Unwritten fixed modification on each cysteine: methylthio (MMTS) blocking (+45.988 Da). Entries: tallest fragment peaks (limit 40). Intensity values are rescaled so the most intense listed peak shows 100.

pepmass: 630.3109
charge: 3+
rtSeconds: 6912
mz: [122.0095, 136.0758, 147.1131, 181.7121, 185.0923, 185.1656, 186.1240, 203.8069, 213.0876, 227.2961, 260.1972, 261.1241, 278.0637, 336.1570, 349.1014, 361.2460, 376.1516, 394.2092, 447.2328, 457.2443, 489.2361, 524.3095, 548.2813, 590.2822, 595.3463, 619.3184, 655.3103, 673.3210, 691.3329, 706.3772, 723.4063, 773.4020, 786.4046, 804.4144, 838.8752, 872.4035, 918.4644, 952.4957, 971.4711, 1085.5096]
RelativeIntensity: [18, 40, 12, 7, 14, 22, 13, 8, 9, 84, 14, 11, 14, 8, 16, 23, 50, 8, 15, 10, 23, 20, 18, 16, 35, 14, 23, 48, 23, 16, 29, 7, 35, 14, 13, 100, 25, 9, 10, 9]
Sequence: DPYITTLNVCQAYTLK, 0.98
Mods: only the fixed ones
Error: -0.1 ppm
Intensity explained: 70%
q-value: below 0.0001
Order not shown by the fragments: D1-P2
Fragment assignments: y7 = 872.4035 | b3 = 376.1516 | b6-H2O = 673.3210 | immonium Y = 136.0758 | b7-H2O = 786.4046 | y5 = 595.3463 | y6 = 723.4063 | b8 = 918.4644 | b6 = 691.3329 | b4 = 489.2361 | y3 = 361.2460 | y4 = 524.3095 | b5 = 590.2822 | y6-NH3 = 706.3772 | internal-CQA = 349.1014 | y2 = 260.1972 | a2 = 185.0923 | b7 = 804.4144 | internal-CQ = 278.0637 | y1 = 147.1131 | internal-PY = 261.1241 | y8 = 971.4711 | y9 = 1085.5096 | b2 = 213.0876 | internal-AYT = 336.1570

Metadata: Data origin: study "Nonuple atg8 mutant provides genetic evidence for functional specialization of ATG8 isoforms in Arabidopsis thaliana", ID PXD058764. Material from Arabidopsis thaliana was analysed. The sample: strain: Col-0; material: seedlings, 7-day-old; extract: streptavidin pull-down of biotinylated proteins, on-bead trypsin digest. The protein sample was treated with trypsin for digestion. The fragmentation method was HCD, and the measurements were made on Orbitrap Exploris 480.